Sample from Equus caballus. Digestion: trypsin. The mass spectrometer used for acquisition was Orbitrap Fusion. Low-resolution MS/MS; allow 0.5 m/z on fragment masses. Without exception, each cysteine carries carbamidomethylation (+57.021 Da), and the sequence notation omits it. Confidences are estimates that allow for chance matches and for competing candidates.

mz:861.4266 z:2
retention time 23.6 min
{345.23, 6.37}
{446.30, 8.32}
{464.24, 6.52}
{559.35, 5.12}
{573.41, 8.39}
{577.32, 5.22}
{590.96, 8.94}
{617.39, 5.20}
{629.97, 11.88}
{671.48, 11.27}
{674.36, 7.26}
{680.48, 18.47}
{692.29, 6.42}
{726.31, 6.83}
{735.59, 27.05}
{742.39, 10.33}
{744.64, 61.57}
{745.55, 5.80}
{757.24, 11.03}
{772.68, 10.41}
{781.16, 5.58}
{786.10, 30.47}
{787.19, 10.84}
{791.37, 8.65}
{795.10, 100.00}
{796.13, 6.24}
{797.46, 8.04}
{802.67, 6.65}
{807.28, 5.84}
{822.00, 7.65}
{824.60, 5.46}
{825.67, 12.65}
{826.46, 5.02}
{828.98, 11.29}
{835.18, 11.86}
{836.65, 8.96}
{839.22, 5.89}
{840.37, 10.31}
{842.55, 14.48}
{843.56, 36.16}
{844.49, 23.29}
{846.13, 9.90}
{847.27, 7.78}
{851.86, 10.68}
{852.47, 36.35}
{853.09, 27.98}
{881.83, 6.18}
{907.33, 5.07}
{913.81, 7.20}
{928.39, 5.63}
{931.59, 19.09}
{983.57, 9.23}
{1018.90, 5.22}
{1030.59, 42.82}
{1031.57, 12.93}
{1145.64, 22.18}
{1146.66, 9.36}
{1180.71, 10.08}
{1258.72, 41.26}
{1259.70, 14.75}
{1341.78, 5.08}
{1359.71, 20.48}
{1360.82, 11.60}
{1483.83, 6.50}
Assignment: THGIHASNIVDLTQTD
ID confidence: 99%
Intensity explained: 59%
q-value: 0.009
Residues the ladder does not order: T1-H2, G3-A6, S7-I9
Annotation: b15(2+) (795.10), b14(2+) (744.64), b10 (1030.59), b12 (1258.72), p-H2O(2+) (852.47), b15-H2O(2+) (786.10), b11 (1145.64), b13 (1359.71), b9 (931.59), b13(2+) (680.48), b12 M+1 (1259.70), b10 M+1 (1031.57), b12(2+) (629.97), b13 M+1 (1360.82), y14(2+) (742.39), b11 M+1 (1146.66), y7 (791.37), b11(2+) (573.41), y4-H2O (446.30), y6-H2O (674.36), y4 (464.24), y14 (1483.83), y6 (692.29), y3-H2O (345.23), y5 (577.32), b6 (617.39), y5-H2O (559.35), b13-H2O (1341.78)